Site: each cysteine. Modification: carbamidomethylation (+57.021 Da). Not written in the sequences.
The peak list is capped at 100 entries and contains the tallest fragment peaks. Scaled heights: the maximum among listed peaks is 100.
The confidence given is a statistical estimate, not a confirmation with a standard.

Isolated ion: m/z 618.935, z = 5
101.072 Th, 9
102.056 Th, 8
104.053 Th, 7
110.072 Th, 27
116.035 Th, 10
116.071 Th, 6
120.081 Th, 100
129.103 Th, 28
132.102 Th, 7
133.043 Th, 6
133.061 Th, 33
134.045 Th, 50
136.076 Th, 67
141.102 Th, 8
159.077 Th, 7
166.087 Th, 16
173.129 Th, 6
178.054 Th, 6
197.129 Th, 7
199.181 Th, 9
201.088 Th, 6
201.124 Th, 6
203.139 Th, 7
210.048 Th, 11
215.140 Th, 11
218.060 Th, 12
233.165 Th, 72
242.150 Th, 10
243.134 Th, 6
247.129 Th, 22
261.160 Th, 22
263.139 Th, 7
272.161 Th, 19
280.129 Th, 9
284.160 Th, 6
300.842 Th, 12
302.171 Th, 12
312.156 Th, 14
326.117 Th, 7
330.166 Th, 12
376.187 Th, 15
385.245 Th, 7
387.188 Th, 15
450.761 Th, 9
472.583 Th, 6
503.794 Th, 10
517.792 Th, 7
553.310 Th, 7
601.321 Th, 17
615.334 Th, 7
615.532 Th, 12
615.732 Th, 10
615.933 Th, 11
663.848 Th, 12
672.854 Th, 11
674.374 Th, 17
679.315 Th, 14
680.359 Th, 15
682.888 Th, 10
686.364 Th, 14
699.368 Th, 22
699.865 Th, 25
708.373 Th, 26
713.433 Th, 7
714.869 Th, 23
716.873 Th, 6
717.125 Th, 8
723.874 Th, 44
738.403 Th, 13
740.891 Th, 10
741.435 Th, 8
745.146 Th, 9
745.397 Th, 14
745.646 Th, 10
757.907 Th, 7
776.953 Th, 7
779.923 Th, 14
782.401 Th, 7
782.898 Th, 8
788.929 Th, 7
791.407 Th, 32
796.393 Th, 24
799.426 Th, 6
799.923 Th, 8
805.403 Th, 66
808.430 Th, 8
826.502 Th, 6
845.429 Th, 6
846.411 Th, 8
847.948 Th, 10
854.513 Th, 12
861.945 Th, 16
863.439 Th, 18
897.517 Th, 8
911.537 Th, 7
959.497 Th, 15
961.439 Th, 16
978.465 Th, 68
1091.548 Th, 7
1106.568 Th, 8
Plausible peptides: {"ILERLGNTHAELQTVASELDRARREAAA": "90%"}
Elemental formula: C129H220N44O44
Monoisotopic mass: 3089.6330 Da
Backbone bonds with an ion: 9 of 27
Measured neutral mass: 3089.639 Da
Peptide ends: one end was not made by the enzyme
Residues the ladder does not order: I1-T8, E11-L12, S17-D20, R21-A28
Fragment annotation:
| m/z | ion |
|---|---|
| 450.761 | y8++ |
| 300.842 | y8+++ |
| 672.854 | y12++ |
| 708.373 | y13++ |
| 472.583 | y13+++ |
| 757.907 | y14++ |
| 808.430 | y15++ |
| 686.364 | y19+++ |
| 897.517 | b8+ |
| 517.792 | b9++ |
| 553.310 | b10++ |
| 674.374 | b12++ |
| 738.403 | b13++ |
| 788.929 | b14++ |
| 663.848 | y12-H2O++ |
| 699.368 | y13-H2O++ |
| 699.865 | y13-NH3++ |
| 799.426 | y15-H2O++ |
| 799.923 | y15-NH3++ |
| 779.923 | b14-H2O++ |
| 199.181 | a2+ |
| 615.334 | prec-H2O^5 |
| 615.532 | prec-NH3^5 |
| 272.161 | int(TVA) |
| 312.156 | int(SEL-H2O) |
| 330.166 | int(SEL) |
| 387.188 | int(VASE) |
| 101.072 | imm(Q) |
| 102.056 | imm(E) |
| 110.072 | imm(H) |
| 615.732 | prec-NH3^5 13C |
| 615.933 | prec-NH3^5 13C2 |

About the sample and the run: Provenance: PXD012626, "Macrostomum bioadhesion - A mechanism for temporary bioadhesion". In terms of species, the sample is from Macrostomum lignano. Conditions of this sample: strain: DV1; material: tail tissue; extract: deglycosylated. Digestion: Lys-N. Measured on Q Exactive (HCD).